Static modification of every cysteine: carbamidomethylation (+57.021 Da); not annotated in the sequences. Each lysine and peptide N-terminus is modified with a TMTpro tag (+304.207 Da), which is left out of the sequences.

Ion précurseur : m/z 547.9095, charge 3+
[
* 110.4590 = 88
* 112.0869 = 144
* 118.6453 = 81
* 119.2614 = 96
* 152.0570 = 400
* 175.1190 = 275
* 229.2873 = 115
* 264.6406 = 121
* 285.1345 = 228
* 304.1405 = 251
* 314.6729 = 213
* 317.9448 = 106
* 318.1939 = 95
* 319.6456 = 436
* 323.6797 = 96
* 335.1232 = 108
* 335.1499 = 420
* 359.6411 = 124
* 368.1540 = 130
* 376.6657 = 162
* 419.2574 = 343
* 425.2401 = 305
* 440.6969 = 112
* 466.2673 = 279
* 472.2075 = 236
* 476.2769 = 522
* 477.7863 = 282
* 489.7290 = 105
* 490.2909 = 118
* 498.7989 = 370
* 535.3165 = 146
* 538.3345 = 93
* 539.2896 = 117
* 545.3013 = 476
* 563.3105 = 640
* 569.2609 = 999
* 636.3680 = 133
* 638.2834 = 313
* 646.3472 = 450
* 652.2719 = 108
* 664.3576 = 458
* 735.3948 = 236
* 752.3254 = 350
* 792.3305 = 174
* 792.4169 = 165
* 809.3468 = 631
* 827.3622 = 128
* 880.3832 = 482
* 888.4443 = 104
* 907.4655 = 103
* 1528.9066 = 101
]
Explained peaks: y1 +R (175.1190) | y2 +C (335.1499) | y3 +H (472.2075) | y4 +P (569.2609) | y4 2+ (285.1345) | b1 +N (419.2574) | b2 +G (476.2769) | b3 +S (563.3105) | b4 +T (664.3576) | b5 +A (735.3948) | b6 +G (792.4169) | y5-H3PO4 (638.2834) | y5-H3PO4 2+ (319.6456) | y6-H3PO4 (752.3254) | y6-H3PO4 2+ (376.6657) | y7-H3PO4 (809.3468) | y8-H3PO4 (880.3832) | y8-H3PO4 2+ (440.6969) | b3-H2O (545.3013) | b4-H2O (646.3472) | b7-H2O (888.4443) | a3 (535.3165) | a4 (636.3680) | immonium R-NH3 (112.0869)
Best hit: NGSTAGNS(ph)PHCR (0.99)
Chemical formula: C55[13C]7H102N21[15N]2O25PS | Error: +1.0 ppm | Cleavages seen: 10 of 11 | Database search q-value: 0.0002 | Protein match: DnaJ homolog subfamily B member 14 (DNAJB14, Q8TBM8) | Protein's organism: Homo sapiens | Neutral mass: 1640.707 Da

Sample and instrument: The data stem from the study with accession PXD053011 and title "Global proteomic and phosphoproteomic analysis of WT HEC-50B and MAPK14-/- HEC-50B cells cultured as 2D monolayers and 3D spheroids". Sample source (organism): Homo sapiens. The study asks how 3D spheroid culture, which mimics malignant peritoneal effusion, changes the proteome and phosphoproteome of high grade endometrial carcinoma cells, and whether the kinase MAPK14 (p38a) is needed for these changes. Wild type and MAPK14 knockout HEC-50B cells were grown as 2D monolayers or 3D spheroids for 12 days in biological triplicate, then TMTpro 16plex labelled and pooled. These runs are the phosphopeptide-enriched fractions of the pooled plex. Experimental condition: strain: HEC-50B; material: cells; time: 12 days culture; extract: phosphopeptides (Fe-NTA enrichment); mixed conditions: wild type and MAPK14 knockout, 2D monolayer and 3D spheroid; fraction: 4. Proteins were digested with trypsin. Spectra were recorded on Orbitrap Exploris 480 using HCD fragmentation.